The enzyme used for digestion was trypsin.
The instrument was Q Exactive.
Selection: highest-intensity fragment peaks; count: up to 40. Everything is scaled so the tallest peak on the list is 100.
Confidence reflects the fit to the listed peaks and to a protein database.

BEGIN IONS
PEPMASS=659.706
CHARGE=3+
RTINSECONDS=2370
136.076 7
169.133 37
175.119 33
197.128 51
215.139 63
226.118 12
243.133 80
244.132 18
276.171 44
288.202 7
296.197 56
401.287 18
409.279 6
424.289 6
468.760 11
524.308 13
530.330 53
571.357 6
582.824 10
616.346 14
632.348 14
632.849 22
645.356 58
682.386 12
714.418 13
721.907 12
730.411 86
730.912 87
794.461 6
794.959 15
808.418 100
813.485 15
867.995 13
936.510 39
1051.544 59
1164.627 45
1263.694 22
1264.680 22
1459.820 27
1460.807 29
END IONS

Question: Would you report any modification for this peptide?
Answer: No, there is none to report.

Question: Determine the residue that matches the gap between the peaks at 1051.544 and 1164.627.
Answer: Gap: 113.083 | Match: leucine or isoleucine (L/I) | Residue mass: 113.084

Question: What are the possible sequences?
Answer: IEFKPVVIDKYDEIIR
Confidence in the match: near certain
Lower-ranked matches: -

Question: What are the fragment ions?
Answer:
136.076 imm. Y
169.133 internal-PV-CO
175.119 y1+
197.128 internal-PV
215.139 a2+
243.133 b2+
276.171 internal-FK
288.202 y2+
296.197 internal-PVV
401.287 y3+
409.279 internal-PVVI
424.289 internal-KPVV
468.760 y7++
524.308 internal-PVVID
530.330 y4+
632.348 y10++
632.849 y10++ isotope
645.356 y5+
714.418 b6+
730.411 y12++
730.912 y12++ isotope
794.461 y13++
808.418 y6+
813.485 b7+
867.995 y14++
936.510 y7+
1051.544 y8+
1164.627 y9+
1263.694 y10+
1459.820 y12+

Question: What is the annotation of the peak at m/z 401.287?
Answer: m/z: 401.287 | Ion: y3+ | Description: the last 3 residues (IIR), charge 1+

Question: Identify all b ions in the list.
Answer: b2, b6 and b7.

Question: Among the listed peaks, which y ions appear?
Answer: y1, y2, y3, y4, y5, y6, y7, y8, y9, y10, y12, y13 and y14.